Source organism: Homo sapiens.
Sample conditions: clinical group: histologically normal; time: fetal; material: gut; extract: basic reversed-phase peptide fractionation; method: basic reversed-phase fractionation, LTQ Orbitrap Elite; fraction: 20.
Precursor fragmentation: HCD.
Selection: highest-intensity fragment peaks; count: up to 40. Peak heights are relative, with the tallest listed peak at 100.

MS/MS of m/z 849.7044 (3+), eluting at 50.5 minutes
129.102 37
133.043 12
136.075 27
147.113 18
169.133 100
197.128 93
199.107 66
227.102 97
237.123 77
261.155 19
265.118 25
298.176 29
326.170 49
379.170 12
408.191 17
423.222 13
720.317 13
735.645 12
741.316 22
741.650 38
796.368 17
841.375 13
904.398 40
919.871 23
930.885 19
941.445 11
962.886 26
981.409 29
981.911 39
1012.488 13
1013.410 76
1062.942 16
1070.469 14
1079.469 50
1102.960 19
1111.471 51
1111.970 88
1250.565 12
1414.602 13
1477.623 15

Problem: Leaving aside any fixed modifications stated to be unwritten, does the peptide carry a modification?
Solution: Yes, carbamidomethylation on C8 and oxidation on M19.

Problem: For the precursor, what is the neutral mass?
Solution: Subtract 1.00728 from the m/z and multiply the result by 3: 2546.091 Da.

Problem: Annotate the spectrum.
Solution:
147.11  y1
261.16  y2
408.19  y3
941.45  y7
1477.62  y11
962.89  y15 2+
1013.41  y16 2+
1062.94  y17 2+
1111.47  y18 2+
741.32  y18 3+
197.13  b2
326.17  b3
423.22  b4
129.10  y1-H2O
1250.57  y10-CH4SO
930.89  y15-CH4SO 2+
981.41  y16-CH4SO 2+
1079.47  y18-CH4SO 2+
1102.96  y18-NH3 2+
169.13  a2
298.18  a3
199.11  int PE-CO
227.10  int PE
133.04  Imm-C(cam)
136.08  Imm-Y
741.65  y18 3+ isotope
981.91  y16-CH4SO 2+ isotope
1111.97  y18 2+ isotope

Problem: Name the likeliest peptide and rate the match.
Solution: VPEPVTSC[+57.0215]EAYEEDRETFM[+15.9949]NK
Certainty: 0.99